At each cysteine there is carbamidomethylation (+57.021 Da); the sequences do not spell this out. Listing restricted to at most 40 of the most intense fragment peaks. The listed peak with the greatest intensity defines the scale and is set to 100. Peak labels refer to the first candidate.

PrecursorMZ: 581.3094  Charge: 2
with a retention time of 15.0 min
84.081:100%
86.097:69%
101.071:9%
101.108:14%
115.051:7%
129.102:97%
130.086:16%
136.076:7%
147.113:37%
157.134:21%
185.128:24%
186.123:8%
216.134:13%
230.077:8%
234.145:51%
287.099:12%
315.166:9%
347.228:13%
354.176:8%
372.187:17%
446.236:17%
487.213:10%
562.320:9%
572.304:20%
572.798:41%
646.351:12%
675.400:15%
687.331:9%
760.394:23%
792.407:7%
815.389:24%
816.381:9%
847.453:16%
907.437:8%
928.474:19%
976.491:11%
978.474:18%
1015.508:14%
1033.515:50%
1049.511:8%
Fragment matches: 147.113 [y1 +K] | 234.145 [y2 +S] | 347.228 [y3 +L] | 562.320 [y5 +SQ] | 675.400 [y6 +L] | 847.453 [y8 +GD] | 976.491 [y9 +E] | 1033.515 [y10 +G] | 186.123 [b2 +KG] | 315.166 [b3 +E] | 372.187 [b4 +G] | 487.213 [b5 +D] | 687.331 [b7 +LS] | 815.389 [b8 +Q] | 928.474 [b9 +L] | 1015.508 [b10 +S] | 129.102 [y1-H2O] | 130.086 [y1-NH3] | 216.134 [y2-H2O] | 354.176 [b4-H2O] | 101.108 [a1] | 572.304 [precursor-H2O 2+] | 572.798 [precursor-NH3 2+] | 84.081 [imm. K-NH3] | 86.097 [imm. L/I] | 101.071 [imm. Q]
Best match: KGEGDLSQLSK [near certain, 99%]
Modified residues: none; Chemical formula: C48H84N14O19; Intensity explained: 80%; Bond coverage: 10 of 10; Protein's organism: Homo sapiens; Precursor neutral mass: 1160.604 Da

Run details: Sample source (organism): Homo sapiens. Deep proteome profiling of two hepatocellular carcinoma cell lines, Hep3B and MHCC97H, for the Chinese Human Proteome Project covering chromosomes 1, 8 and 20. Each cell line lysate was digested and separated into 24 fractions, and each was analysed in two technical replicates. Experimental condition: run type: fraction series; strain: Hep3B; material: cells; health: hepatocellular carcinoma; method: Q Exactive, data-dependent LC-MS/MS; fraction: fraction 19. Fragmentation was done with HCD.